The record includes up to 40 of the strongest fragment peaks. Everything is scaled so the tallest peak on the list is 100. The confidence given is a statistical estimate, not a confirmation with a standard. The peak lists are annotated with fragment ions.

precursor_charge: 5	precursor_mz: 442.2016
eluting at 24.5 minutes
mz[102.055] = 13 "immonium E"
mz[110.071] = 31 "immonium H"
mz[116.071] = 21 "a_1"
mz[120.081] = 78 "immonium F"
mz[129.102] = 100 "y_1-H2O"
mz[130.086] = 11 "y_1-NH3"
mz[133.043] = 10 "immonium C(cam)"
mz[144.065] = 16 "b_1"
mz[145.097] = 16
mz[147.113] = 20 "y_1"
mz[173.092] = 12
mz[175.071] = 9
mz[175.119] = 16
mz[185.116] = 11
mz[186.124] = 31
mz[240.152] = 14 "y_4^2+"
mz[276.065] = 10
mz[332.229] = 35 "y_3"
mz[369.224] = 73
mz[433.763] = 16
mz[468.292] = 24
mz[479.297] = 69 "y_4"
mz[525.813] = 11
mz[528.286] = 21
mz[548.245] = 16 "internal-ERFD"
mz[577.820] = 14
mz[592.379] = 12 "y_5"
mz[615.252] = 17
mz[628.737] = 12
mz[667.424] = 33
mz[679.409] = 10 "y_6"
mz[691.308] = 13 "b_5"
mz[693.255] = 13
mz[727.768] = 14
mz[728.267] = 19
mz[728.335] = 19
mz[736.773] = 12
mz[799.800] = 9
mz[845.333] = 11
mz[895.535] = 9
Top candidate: (ac)-TERFDC(cam)HHC(cam)NESLFGKK, 0.90
Mods: acetylation on the N-terminus, carbamidomethylation on C6 and carbamidomethylation on C9 | Monoisotopic mass: 2205.9684 Da | Intensity explained: 52% | Bonds covered: 7 of 16 | Protein match: Four and a half LIM domains protein 2 (FHL2, Q14192) | Protein positions: 2-18 | Species: Homo sapiens | Order not fixed by the main ion series: E2-D5, C6-E11, G15-K16
Further peaks fit a co-eluting peptide: DSAHGFLKVPPR [z=3] - y_1 175.119, y_3 369.224, y_4 468.292, b_6 615.252, b_7 728.335

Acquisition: Organism: Homo sapiens. Sample details: material: right atrium biopsy; clinical group: mitral valve regurgitation; fraction: 11. The proteins had been digested by trypsin. MS2 spectra: HCD, acquired on Q Exactive.